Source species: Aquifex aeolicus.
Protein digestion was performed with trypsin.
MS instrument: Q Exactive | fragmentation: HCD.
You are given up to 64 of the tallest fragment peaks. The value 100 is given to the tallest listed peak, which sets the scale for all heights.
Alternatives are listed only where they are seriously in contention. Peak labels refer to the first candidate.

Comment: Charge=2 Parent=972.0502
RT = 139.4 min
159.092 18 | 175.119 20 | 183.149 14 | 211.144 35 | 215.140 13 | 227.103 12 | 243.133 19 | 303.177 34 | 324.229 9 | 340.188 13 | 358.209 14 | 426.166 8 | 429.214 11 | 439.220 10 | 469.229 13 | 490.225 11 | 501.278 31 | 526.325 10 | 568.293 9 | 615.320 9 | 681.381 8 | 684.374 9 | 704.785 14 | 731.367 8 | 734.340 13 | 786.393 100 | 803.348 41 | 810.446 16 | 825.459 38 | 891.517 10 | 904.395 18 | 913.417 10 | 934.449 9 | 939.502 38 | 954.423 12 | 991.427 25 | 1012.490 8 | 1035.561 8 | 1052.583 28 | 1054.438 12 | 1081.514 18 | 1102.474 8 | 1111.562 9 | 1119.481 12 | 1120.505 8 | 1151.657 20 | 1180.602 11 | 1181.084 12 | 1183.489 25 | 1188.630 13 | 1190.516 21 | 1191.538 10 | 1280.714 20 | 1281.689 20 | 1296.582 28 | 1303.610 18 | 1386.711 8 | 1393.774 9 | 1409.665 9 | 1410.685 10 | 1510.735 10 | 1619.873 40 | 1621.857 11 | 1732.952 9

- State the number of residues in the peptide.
  Residues: 17.

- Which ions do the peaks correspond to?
  175.119 -> y1; 303.177 -> y2; 501.278 -> y4; 615.320 -> y5; 825.459 -> y7; 939.502 -> y8; 1052.583 -> y9; 1151.657 -> y10; 1393.774 -> y12; 1619.873 -> y14; 810.446 -> y14(2+); 1732.952 -> y15; 211.144 -> b2; 324.229 -> b3; 891.517 -> b8; 1035.561 -> y9-NH3; 183.149 -> a2; 340.188 -> internal LPE; 469.229 -> internal PELE; 568.293 -> internal PELEV; 681.381 -> internal PELEVI

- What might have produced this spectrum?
  LPLPELEVINPLNPTQR
Confidence: firm, 99%

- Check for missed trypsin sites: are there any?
  Count: 0.